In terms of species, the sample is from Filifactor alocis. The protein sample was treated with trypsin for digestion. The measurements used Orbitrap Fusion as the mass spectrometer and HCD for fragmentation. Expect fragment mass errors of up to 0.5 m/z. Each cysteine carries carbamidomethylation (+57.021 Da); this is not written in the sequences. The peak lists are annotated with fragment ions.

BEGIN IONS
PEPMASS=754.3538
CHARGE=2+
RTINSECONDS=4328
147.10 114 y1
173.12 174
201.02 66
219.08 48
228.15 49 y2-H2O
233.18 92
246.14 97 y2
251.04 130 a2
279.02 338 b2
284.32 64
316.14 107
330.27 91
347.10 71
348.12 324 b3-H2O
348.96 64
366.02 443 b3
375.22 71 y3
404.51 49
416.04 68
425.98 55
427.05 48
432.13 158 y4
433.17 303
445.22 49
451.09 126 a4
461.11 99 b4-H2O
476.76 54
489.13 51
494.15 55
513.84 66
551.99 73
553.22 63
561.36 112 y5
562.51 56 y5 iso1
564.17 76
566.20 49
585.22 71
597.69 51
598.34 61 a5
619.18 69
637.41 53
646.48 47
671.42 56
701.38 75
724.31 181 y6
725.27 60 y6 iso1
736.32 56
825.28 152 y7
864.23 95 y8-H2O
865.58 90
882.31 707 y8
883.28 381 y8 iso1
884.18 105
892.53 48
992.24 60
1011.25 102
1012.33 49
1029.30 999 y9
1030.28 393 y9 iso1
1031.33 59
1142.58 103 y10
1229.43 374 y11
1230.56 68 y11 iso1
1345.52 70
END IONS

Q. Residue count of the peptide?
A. 13 residues long.

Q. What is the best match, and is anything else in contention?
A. YDSLFGTYEGEVK 0.99

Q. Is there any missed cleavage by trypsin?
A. Count: 0.

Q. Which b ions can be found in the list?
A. b2 and b3.